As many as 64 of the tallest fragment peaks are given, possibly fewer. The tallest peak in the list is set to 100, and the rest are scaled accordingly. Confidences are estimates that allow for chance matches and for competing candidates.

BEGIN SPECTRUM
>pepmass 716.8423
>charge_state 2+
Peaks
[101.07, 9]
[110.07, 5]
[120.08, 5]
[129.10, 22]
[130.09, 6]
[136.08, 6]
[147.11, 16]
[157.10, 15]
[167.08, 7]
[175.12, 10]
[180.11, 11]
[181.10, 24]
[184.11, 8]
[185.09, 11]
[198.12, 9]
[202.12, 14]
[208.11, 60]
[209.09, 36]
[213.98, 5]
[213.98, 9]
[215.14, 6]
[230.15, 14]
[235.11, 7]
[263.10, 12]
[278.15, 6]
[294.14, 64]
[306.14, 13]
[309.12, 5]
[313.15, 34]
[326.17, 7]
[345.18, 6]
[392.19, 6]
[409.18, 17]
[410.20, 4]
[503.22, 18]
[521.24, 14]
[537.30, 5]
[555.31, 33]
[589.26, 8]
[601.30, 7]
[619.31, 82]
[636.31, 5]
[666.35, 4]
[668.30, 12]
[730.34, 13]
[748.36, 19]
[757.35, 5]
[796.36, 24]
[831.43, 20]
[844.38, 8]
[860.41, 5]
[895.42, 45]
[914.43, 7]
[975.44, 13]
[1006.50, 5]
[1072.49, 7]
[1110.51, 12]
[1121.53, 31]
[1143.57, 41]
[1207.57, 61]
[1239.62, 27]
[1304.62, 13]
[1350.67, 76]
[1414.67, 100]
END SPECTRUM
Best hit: QPPSQFEPLDM[Oxidation]K, 99%
Modifications: oxidation on M11
Calculated monoisotopic mass: 1431.6704 Da
Precursor mass error: -0.3 ppm
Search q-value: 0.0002
Protein match: DNA replication licensing factor MCM7 (MCM7, P33993)
Protein positions: 546-557
Taxon: Homo sapiens
Peak labels: 147.11 -> y1 +K, 409.18 -> y3 +DM[Oxidation], 619.31 -> y5 +PL, 748.36 -> y6 +E, 895.42 -> y7 +F, 1110.51 -> y9 +SQ, 1207.57 -> y10 +P, 1304.62 -> y11 +P, 410.20 -> b4, 129.10 -> y1-H2O, 130.09 -> y1-NH3, 230.15 -> y2-CH4SO, 345.18 -> y3-CH4SO, 555.31 -> y5-CH4SO, 601.30 -> y5-H2O, 730.34 -> y6-H2O, 831.43 -> y7-CH4SO, 1143.57 -> y10-CH4SO, 208.11 -> b2-H2O, 209.09 -> b2-NH3, 306.14 -> b3-NH3, 392.19 -> b4-H2O, 521.24 -> b5-NH3, 668.30 -> b6-NH3, 796.36 -> b7-H2O, 1006.50 -> b9-H2O, 1121.53 -> b10-H2O, 101.07 -> a1, 198.12 -> a2, 157.10 -> PS-CO internal, 167.08 -> PS-H2O internal, 185.09 -> PS internal, 313.15 -> PSQ internal, 326.17 -> PLD internal, 589.26 -> PSQFE internal, 120.08 -> imm. F

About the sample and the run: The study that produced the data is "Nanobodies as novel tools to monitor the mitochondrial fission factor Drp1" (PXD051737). The sample under study is from Homo sapiens. Sample conditions: strain: HEK293; material: cell lysate pull-down (bound fraction); extract: nanotrap immunoprecipitation. Digest: trypsin. Acquired on Q Exactive HF. Peaks come from MaxQuant's processed lists, in which most multiply charged fragments are given as 1+.